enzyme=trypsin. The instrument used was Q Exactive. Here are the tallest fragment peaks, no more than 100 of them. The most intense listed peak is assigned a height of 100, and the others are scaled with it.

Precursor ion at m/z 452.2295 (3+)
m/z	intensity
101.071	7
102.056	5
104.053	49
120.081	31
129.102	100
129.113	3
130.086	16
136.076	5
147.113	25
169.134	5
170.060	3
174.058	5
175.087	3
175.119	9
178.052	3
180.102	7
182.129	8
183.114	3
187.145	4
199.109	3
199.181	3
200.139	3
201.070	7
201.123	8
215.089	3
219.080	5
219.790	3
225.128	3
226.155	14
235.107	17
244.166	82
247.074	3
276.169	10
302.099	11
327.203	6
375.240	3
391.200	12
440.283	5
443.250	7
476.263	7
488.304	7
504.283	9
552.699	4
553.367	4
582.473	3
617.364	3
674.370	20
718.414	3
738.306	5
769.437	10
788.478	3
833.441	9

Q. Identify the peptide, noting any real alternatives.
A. MDFKDTLLM(ox)PK
Conf.: confident

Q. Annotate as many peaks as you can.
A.
imm M	104.053
imm F	120.081
y1-H2O	129.102
y1-NH3	130.086
y1	147.113
a2	219.080
y2-H2O	226.155
y2	244.166
b2	247.074
int(FK)	276.169
y3-CH4SO	327.203
y3	391.200
y4-CH4SO	440.283
int(DTLL)	443.250
y4	504.283
y5-CH4SO	553.367
y5	617.364
y6	718.414
b6	738.306
y7	833.441

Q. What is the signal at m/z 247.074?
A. The peak at m/z 247.074 is assigned to b2, which represents the first 2 residues (MD), charge 1+.

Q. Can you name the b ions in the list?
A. b2 and b6.